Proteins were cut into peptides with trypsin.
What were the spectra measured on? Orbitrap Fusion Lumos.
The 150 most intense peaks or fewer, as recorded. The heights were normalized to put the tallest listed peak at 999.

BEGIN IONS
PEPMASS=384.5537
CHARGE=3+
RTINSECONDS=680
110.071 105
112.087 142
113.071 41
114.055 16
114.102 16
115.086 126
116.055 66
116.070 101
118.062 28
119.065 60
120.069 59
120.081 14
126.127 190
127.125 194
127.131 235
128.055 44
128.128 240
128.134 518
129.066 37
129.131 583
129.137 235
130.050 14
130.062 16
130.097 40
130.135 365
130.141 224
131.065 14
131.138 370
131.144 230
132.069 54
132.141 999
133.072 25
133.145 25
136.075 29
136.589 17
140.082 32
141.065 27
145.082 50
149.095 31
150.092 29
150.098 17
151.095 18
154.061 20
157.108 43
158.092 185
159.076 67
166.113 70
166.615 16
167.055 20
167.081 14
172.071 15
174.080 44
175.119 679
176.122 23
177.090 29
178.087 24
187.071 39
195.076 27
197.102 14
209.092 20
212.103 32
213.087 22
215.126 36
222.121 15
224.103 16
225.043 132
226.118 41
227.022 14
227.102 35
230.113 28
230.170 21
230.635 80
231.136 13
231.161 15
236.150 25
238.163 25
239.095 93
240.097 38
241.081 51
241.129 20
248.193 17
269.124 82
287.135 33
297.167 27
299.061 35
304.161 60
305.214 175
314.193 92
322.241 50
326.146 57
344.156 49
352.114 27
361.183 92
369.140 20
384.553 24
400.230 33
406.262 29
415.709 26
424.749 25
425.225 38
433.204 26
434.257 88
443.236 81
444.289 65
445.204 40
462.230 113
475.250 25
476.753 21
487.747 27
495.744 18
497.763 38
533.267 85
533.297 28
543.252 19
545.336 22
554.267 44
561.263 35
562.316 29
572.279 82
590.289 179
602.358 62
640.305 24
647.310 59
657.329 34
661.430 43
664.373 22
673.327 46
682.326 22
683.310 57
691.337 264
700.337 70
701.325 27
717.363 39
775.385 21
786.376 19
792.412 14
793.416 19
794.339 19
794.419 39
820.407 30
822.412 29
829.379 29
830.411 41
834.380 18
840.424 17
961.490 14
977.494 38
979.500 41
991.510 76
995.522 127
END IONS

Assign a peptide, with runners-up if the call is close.
#1 [TMTpro]-RTGATGER: very strong

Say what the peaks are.
112.087 -> Imm-R-NH3 | 126.127 -> reporter ion | 127.125 -> reporter ion | 127.131 -> reporter ion | 128.128 -> reporter ion | 128.134 -> reporter ion | 129.131 -> reporter ion | 129.137 -> reporter ion | 130.135 -> reporter ion | 130.141 -> reporter ion | 131.138 -> reporter ion | 131.144 -> reporter ion | 132.141 -> reporter ion | 133.145 -> reporter ion | 157.108 -> y1-H2O | 158.092 -> y1-NH3 | 175.119 -> y1 | 176.122 -> y1 isotope | 212.103 -> internal TGA-H2O | 230.113 -> internal TGA | 231.161 -> b1++ | 287.135 -> y2-NH3 | 304.161 -> y2 | 305.214 -> whole tag | 344.156 -> y3-NH3 | 361.183 -> y3 | 384.553 -> prec+++ | 424.749 -> b6++ | 445.204 -> y4-NH3 | 462.230 -> y4 | 533.267 -> y5 | 545.336 -> b2-NH3 | 572.279 -> y6-H2O | 590.289 -> y6 | 602.358 -> b3-NH3 | 673.327 -> y7-H2O | 691.337 -> y7

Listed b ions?
b1 and b6.

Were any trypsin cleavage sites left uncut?
1; cleavage was missed after R1.

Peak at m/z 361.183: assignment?
At m/z 361.183 the ion is y3, which denotes the last 3 residues (GER), charge 1+.

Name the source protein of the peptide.
Kinesin-like protein KIF21A (Kif21a, Q9QXL2), residues 283 to 290 (other genes whose proteins hold it: 1).